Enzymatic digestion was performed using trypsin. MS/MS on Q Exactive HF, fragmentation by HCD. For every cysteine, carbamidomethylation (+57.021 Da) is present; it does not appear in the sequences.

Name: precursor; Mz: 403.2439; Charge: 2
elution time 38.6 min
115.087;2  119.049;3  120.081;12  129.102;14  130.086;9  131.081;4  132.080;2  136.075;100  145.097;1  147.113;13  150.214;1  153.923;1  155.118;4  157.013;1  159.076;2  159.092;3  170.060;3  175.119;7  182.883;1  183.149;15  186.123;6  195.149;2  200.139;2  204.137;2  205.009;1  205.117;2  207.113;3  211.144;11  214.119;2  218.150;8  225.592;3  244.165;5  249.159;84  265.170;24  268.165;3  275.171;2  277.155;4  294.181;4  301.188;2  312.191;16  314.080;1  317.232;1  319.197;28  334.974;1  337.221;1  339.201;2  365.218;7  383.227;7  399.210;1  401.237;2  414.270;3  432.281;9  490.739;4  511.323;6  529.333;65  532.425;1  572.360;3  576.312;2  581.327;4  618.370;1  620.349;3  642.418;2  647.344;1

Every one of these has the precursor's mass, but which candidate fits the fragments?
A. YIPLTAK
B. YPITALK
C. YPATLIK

A, namely YIPLTAK. Matching the b and y ions to the spectrum gives 8 for A, 3 for B and 2 for C.

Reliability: near certain, 99%
Peak assignments: immonium Y 136.075, a2 249.159, y5 529.333, y3 319.197, y5^2 265.170, int. PLT 312.191, int. IP-28 183.149, y1-18 129.102, y1 147.113, int. IP 211.144, y4 432.281, y1-17 130.086, y2 218.150, int. PLTA 383.227, y5-18 511.323, int. PLT-18 294.181, b2 277.155, y4-18 414.270, y2-18 200.139, y3-18 301.188, y6 642.418